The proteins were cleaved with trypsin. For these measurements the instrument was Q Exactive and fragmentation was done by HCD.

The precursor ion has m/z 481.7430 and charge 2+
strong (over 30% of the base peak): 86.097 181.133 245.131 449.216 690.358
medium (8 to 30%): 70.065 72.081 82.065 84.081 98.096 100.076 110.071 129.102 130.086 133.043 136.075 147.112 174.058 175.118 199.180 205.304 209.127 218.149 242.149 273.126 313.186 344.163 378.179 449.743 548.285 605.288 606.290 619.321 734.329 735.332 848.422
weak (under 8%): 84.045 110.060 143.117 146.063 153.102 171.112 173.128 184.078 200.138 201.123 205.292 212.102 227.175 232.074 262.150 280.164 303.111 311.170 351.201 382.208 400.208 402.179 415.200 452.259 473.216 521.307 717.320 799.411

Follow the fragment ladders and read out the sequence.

With m/z 481.7430 and charge 2+, the precursor has a neutral mass of 961.471 Da.

y series, read from the C-terminus, starting from water plus a proton (19.018):
y1 147.112: +128.094 = K
y2 218.149: +71.037 = A
y3 378.179: +160.030 = C(+57.02)
y4 449.216: +71.037 = A
y5 548.285: +99.069 = V
y6 619.321: +71.036 = A
y7 690.358: +71.037 = A
Beyond the last y ion, up to the whole peptide (MH+): 272.12 = residues left unassigned

For the b series, read from the N-terminus and start from a proton (1.007):
b1 174.058: +173.051 = M with the terminal +42.01
b2 273.126: +99.068 = V
b3 344.163: +71.037 = A
b4 415.200: +71.037 = A

With a calculated mass of 961.473 Da, [+42.0106]-MVAAVAC[+57.0215]AK is the matched peptide.

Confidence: 90%
What each peak is: 72.081 is imm V, 84.081 is imm K-NH3, 129.102 is y1-H2O, 130.086 is y1-NH3, 133.043 is imm C(cam), 146.063 is a1, 147.112 is y1, 174.058 is b1, 200.138 is y2-H2O, 201.123 is y2-NH3, 218.149 is y2, 242.149 is int(VAA), 245.131 is a2, 273.126 is b2, 303.111 is int(AC[+57.0215]A), 313.186 is int(AAVA), 344.163 is b3, 378.179 is y3, 402.179 is int(AVAC[+57.0215]), 415.200 is b4, 449.216 is y4, 548.285 is y5, 619.321 is y6, 690.358 is y7